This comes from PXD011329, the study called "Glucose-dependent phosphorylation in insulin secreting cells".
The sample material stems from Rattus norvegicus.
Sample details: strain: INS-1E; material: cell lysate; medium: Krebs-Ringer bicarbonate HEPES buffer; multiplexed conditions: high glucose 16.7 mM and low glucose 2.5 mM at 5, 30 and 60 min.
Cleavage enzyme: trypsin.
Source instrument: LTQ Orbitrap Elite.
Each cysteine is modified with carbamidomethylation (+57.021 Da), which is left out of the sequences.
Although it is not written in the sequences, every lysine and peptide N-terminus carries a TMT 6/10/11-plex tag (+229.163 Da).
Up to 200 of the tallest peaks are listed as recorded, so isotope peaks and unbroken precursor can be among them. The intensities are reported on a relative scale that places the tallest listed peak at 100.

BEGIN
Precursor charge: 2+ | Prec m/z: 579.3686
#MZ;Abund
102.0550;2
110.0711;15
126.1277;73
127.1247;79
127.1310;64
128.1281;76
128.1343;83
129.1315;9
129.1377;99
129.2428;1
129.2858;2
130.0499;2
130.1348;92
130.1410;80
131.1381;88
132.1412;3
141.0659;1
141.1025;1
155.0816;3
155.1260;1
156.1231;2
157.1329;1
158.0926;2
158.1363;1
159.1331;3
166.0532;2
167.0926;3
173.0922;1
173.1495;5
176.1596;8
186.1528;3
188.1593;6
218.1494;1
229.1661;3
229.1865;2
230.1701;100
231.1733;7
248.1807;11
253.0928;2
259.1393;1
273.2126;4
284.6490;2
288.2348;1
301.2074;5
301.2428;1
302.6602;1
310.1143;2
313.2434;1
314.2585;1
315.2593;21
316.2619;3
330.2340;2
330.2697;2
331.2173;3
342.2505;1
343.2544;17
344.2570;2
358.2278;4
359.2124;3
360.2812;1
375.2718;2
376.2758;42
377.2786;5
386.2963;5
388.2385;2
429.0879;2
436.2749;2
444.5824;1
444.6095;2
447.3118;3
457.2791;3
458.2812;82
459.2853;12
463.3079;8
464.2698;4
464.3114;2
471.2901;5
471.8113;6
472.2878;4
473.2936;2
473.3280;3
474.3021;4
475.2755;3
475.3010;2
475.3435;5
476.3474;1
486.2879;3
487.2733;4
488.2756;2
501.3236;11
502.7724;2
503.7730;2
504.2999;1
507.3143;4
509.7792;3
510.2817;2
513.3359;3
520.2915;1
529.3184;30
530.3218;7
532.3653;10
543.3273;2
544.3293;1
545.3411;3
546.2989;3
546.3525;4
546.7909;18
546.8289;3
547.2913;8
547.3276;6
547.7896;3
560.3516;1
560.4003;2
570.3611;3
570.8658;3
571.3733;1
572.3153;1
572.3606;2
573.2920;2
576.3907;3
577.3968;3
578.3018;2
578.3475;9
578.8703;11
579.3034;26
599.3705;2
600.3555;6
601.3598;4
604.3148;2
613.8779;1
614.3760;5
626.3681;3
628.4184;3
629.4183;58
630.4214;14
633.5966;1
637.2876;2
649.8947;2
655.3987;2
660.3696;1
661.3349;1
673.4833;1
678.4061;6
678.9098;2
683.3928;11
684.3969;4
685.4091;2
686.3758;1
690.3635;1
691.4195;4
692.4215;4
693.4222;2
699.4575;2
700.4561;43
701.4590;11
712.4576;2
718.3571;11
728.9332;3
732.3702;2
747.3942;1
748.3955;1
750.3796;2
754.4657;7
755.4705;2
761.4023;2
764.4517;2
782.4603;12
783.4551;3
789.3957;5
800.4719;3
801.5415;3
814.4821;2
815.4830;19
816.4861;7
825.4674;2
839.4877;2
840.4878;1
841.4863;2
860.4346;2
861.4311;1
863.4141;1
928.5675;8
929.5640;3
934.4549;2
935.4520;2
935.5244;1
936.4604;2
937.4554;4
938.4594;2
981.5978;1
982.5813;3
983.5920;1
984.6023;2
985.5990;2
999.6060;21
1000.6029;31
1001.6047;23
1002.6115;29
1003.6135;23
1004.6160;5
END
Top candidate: IDAPGVK 99%
Monoisotopic mass: 1156.7222 Da
Error: +0.4 ppm
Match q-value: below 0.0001
From protein: Xaa-Pro aminopeptidase 1 (Xpnpep1, O54975)
Taxon: Rattus norvegicus
Peak annotations:
- 230.17: cleaved tag
- 129.14: reporter
- 130.13: reporter
- 131.14: reporter
- 128.13: reporter
- 458.28: b2
- 130.14: reporter
- 127.12: reporter
- 128.13: reporter
- 126.13: reporter
- 127.13: reporter
- 629.42: y4
- 700.46: y5
- 376.28: y1
- 529.32: b3
- 315.26: a1
- 815.48: y6
- 343.25: b1
- 630.42: y4 iso1
- 782.46: b6
- 459.29: b2 iso1
- 683.39: b5
- 701.46: y5 iso1
- 501.32: a3
- 532.37: y3
- 129.13: reporter
- 816.49: y6 iso1
- 754.47: a6
- 231.17: cleaved tag iso1
- 530.32: b3 iso1
- 377.28: y1 iso1
- 475.34: y2
- 684.40: b5 iso1
- 570.87: prec-H2O++ iso1
- 132.14: reporter iso1
- 316.26: a1 iso1
- 570.36: prec-H2O++
- 626.37: b4
- 155.08: internal PG
- 344.26: b1 iso1
- 755.47: a6 iso1
- 764.45: b6-H2O
- 655.40: a5
- 476.35: y2 iso1